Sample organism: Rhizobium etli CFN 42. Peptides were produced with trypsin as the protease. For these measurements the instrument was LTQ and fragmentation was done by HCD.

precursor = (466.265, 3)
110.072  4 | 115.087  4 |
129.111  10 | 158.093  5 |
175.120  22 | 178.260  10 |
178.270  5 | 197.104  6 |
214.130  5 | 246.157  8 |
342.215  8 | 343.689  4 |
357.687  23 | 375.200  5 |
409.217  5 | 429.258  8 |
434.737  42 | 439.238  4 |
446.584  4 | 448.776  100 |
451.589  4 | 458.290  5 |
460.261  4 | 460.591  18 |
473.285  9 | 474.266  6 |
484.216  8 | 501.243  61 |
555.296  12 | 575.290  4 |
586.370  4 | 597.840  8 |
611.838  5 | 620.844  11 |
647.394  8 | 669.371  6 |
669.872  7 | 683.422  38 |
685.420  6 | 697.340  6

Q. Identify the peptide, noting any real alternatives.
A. RTQDGRPIANLR (firm)

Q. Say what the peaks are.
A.
- 158.093: y(1)-NH3
- 175.120: y(1)
- 214.130: internal-GR
- 342.215: y(6)^2+
- 357.687: b(6)^2+
- 448.776: y(8)^2+
- 460.261: precursor-H2O^3+
- 460.591: precursor-NH3^3+
- 473.285: y(4)
- 484.216: b(4)-NH3
- 501.243: b(4)
- 555.296: b(10)^2+
- 586.370: y(5)
- 611.838: b(11)^2+
- 620.844: y(11)^2+
- 683.422: y(6)
- 697.340: b(6)-NH3

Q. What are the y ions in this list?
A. y1, y4, y5, y6, y8 and y11.

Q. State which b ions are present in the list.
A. b4, b6, b10 and b11.